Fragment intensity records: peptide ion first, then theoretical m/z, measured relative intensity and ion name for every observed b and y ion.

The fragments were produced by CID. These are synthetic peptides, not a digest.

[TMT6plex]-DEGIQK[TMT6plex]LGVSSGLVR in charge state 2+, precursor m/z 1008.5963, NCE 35
1) 836.501 : 100 y14 2+
2) 772.404 : 27 b5
3) 774.447 : 15 y8
4) 872.006 : 15 b13 2+
5) 887.531 : 11 y9
6) 921.540 : 11 b14 2+
7) 815.464 : 9 b12 2+
8) 1129.662 : 9 b6
9) 1242.746 : 8 b7
10) 1244.789 : 7 y10
11) 1842.074 : 7 b14
12) 1542.953 : 6 y13
13) 345.197 : 5 b1
14) 474.240 : 5 b2
15) 531.325 : 5 y5
16) 618.357 : 5 y6
17) 1372.847 : 5 y11
18) 1398.836 : 5 b9
19) 644.345 : 4 b4
20) 686.927 : 4 y11 2+
21) 699.922 : 4 b9 2+
22) 1671.995 : 4 y14
23) 743.469 : 3 y12 2+
24) 1299.767 : 3 b8
25) 1485.931 : 3 y12
26) 444.293 : 2 y4
27) 622.898 : 2 y10 2+
28) 650.387 : 2 b8 2+
29) 717.425 : 2 y7
30) 786.953 : 2 b11 2+
31) 1743.005 : 2 b13
32) 621.877 : 1 b7 2+

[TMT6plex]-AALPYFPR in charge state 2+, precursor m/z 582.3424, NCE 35
1) 485.328 : 100 b3
2) 679.356 : 95 y5
3) 892.513 : 83 b6
4) 745.445 : 62 b5
5) 372.244 : 57 b2
6) 863.477 : 50 y7
7) 301.207 : 35 b1
8) 792.440 : 27 y6
9) 272.172 : 16 y2
10) 419.240 : 6 y3
11) 175.119 : 5 y1
12) 989.566 : 5 b7

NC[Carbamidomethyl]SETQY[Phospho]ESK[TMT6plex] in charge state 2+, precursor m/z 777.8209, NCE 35
1) 1064.486 : 100 y6
2) 835.380 : 96 y4
3) 592.350 : 90 y3
4) 463.308 : 75 y2
5) 720.799 : 52 y9 2+
6) 376.276 : 50 y1
7) 720.262 : 50 b6
8) 963.439 : 34 y5
9) 1280.561 : 34 y8
10) 275.081 : 29 b2
11) 491.155 : 19 b4
12) 640.784 : 16 y8 2+
13) 1092.334 : 15 b8
14) 532.747 : 13 y6 2+
15) 597.268 : 10 y7 2+
16) 1179.366 : 9 b9
17) 1193.529 : 7 y7
18) 362.113 : 6 b3
19) 482.223 : 4 y5 2+

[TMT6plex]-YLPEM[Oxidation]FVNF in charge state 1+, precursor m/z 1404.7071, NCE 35
1) 1125.585 : 100 b7
2) 1239.628 : 83 b8
3) 899.397 : 55 y7
4) 1026.517 : 55 b6
5) 506.318 : 52 b2
6) 732.413 : 45 b4
7) 1012.481 : 37 y8
8) 879.448 : 22 b5
9) 393.234 : 4 b1
10) 603.370 : 3 b3
11) 673.301 : 2 y5
12) 526.266 : 1 y4